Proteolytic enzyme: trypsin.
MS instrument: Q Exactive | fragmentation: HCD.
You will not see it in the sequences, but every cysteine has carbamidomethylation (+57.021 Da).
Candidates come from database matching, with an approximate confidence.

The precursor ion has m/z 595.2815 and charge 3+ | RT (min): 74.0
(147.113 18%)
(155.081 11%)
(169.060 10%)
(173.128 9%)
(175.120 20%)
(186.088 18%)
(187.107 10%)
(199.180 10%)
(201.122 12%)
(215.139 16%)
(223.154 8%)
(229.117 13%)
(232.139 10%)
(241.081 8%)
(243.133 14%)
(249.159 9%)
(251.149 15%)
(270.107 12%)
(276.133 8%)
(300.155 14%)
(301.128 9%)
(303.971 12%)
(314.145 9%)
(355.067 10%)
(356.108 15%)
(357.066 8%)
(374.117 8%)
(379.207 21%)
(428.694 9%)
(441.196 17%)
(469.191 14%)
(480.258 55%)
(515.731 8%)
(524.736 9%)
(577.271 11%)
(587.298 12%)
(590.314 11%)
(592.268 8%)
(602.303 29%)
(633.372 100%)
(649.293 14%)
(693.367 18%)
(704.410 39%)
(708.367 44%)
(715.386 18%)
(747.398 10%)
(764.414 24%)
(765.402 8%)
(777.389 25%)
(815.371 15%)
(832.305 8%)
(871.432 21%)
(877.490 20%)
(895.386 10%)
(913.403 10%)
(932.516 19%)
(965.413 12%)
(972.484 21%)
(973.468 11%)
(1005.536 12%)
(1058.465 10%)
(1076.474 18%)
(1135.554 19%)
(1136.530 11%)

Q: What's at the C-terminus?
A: Arginine, written R.

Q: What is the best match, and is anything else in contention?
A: GPDELHYTYLDTFGR [high]

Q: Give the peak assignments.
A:
155.081,b2
175.120,y1
232.139,y2
270.107,b3
379.207,y3
480.258,y4
577.271,y5-H2O
592.268,internal PDELH
649.293,b6
708.367,y6
815.371,y13++
871.432,y7
895.386,b8-H2O
913.403,b8
972.484,y8
1058.465,b9-H2O
1076.474,b9
1135.554,y9

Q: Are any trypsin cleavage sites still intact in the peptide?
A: Zero missed sites.